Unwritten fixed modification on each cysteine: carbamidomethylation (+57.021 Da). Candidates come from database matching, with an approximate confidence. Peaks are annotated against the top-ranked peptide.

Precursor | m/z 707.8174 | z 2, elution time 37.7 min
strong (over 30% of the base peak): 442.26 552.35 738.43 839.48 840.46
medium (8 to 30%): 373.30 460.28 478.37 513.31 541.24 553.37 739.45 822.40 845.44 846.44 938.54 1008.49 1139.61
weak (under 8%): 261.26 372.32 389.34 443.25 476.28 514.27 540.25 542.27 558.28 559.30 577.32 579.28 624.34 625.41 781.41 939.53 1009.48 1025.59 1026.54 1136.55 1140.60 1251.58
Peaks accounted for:
261.26  y2
373.30  b3-17
389.34  y3
460.28  b4-17
513.31  y9(2+)
552.35  y4
553.37  y4 iso1
558.28  b5-18
738.43  y6
739.45  y6 iso1
822.40  y7-17
839.48  y7
840.46  y7 iso1
845.44  b8-18
938.54  y8
939.53  y8 iso1
1008.49  b9-18 or y9-17
1025.59  y9
1026.54  b9
1136.55  b10-18
1139.61  y10
1140.60  y10 iso1
1251.58  b11-17
Possible identities:
- QM[Oxidation]NSVTGEYQNK - 0.99
Mods: oxidation on M2
Elemental formula: C57H91N17O23S
Monoisotopic mass: 1413.6194 Da
Mass error: +0.6 ppm
Share of listed intensity explained: 73%
Cleavages seen: 8 of 11
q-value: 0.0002
Protein match: Uncharacterized protein (B9G79_07300, A0A1Z3N7D3)
Residues: 140-151
Organism: Bdellovibrio bacteriovorus

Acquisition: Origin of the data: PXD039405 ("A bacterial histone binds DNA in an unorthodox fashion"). Sample conditions: organism: Bdellovibrio bacteriovorus; material: cells; extract: sucrose gradient top fraction (soluble cytosolic proteins); method: LTQ Orbitrap Velos, CID, 120 min stepped gradient. Digested with trypsin. Method used for fragmentation: CID. Fragment masses are of low resolution, good to about 0.5 m/z.